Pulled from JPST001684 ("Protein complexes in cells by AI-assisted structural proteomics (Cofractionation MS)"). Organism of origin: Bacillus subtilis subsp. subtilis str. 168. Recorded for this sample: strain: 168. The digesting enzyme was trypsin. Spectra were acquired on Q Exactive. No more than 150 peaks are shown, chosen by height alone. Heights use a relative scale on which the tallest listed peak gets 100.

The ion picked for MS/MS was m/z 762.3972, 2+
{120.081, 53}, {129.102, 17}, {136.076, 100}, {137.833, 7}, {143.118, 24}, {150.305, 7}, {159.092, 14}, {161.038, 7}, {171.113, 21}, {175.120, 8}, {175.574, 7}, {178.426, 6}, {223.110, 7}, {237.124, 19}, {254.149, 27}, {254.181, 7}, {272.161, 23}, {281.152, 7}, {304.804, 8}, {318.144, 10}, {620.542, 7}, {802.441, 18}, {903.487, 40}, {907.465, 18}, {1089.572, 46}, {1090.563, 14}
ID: AVTYWTGENLTLR, secure
Mods: none; Formula: C69H106N18O21; Monoisotopic mass: 1522.7780 Da; Error: +1.2 ppm; Explained intensity: 62%; Backbone bonds with an ion: 6 of 12; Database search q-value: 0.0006; Taxon: Bacillus subtilis; Neutral mass: 1522.780 Da; Stretches of unproven order: A1-V2, G7-L12
Peak assignments:
136.076 Y immonium
143.118 a2
159.092 W immonium
171.113 b2
175.120 y1
254.149 b3-18
272.161 b3
802.441 y7
903.487 y8
1089.572 y9